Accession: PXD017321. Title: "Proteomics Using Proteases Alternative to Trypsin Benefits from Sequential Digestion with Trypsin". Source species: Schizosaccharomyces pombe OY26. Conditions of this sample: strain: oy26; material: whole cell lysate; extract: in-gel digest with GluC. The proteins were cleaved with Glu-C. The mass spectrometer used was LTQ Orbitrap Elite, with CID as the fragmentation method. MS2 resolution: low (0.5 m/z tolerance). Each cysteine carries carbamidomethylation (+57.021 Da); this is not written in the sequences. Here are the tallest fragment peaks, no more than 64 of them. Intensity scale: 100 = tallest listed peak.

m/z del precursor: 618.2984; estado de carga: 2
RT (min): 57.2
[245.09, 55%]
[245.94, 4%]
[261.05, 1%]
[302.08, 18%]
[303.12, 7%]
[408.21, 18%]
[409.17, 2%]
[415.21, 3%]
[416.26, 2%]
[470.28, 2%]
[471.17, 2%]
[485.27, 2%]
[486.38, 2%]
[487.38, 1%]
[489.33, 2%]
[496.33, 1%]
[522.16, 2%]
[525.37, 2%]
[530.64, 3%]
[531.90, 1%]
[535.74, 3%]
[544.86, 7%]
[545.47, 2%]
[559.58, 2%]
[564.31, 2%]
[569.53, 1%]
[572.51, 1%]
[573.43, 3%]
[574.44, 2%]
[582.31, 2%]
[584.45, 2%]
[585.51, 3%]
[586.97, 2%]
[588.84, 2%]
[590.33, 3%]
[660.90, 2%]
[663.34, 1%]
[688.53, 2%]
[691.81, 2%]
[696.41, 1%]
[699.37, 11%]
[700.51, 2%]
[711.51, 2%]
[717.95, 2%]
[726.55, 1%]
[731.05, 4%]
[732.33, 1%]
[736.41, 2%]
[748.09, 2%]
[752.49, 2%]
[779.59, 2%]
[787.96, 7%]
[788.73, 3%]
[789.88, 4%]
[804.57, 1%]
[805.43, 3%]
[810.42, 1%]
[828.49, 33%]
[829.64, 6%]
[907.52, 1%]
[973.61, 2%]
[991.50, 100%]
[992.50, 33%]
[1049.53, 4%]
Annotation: 245.09 is y(2); 408.21 is y(3); 1049.53 is y(9); 525.37 is y(9)^2+; 485.27 is b(5); 699.37 is b(7); 828.49 is b(8); 991.50 is b(9); 582.31 is b(6)-H2O; 409.17 is y(3) 13C; 700.51 is b(7) 13C; 829.64 is b(8) 13C; 992.50 is b(9) 13C
Sequence: SVAARDVEYPE
Estimated probability: 99%
Mods: none; Molecular formula: C53H82N14O20; Theoretical neutral mass: 1234.5830 Da; Protein: Uncharacterized ABC transporter ATP-binding protein C16H5.08c (SPBC16H5.08c, O42943); Location: 120-130; Protein's organism: Schizosaccharomyces pombe; Precursor neutral mass: 1234.582 Da; Order not fixed by the main ion series: S1-V2, A3-R5, D6-V7, P10-E11